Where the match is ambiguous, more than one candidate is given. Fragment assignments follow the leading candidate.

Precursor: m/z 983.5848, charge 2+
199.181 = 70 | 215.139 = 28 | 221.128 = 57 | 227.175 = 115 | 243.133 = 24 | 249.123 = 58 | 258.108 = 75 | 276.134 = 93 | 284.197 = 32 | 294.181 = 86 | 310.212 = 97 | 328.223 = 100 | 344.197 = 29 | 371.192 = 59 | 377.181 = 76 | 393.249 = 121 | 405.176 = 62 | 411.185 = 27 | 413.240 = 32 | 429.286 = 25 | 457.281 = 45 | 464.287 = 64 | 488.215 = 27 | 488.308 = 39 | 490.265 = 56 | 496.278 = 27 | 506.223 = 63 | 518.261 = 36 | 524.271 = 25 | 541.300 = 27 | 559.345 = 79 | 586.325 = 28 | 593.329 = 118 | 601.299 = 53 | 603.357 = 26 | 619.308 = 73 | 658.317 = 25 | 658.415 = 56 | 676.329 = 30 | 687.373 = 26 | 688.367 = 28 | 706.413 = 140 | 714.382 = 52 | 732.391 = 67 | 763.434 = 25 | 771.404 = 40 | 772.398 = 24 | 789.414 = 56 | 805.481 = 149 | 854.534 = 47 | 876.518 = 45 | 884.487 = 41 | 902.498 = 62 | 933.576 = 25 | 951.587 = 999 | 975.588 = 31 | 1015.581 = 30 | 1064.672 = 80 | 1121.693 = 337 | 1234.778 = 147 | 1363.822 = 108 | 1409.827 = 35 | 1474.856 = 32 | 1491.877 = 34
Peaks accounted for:
199.181 → a2
215.139 → internal LT
221.128 → internal TF-CO
227.175 → b2
243.133 → internal EL
249.123 → internal TF
258.108 → internal QE
276.134 → internal FQ
284.197 → internal LGL
294.181 → internal PPV
310.212 → b3-H2O
328.223 → b3
371.192 → internal QEL
377.181 → internal TFQ
393.249 → internal PPVV
405.176 → internal FQE
413.240 → internal ELGL
457.281 → b4-H2O
464.287 → internal PPVVA
488.308 → y4
490.265 → internal LTFQ
496.278 → internal PVVAE
506.223 → internal TFQE
518.261 → internal FQEL
559.345 → y5
586.325 → b5-NH3
593.329 → internal PPVVAE
658.415 → y6
714.382 → b6-H2O
732.391 → b6
854.534 → y8
884.487 → b8-H2O
902.498 → b8
933.576 → y9-H2O
951.587 → y9
1015.581 → b9
1064.672 → y10
1121.693 → y11
1234.778 → y12
1363.822 → y13
1474.856 → y14-NH3
1491.877 → y14
Candidate sequences: {"ILTFQELGLPPVVAELVK": 0.99}
Mods: none
Molecular formula: C94H156N20O25
Calculated mass: 1965.1551 Da
Mass error: -0.0 ppm
Share of listed intensity explained: 80%
Bond coverage: 12 of 17
Order taken from the database: P11-V12, E15-K18

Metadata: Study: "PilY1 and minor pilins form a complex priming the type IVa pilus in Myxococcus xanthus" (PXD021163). This one is from Myxococcus xanthus DK 1622. The sample: strain: DK1622 derivative. Digest: trypsin. The spectra were recorded on Q Exactive.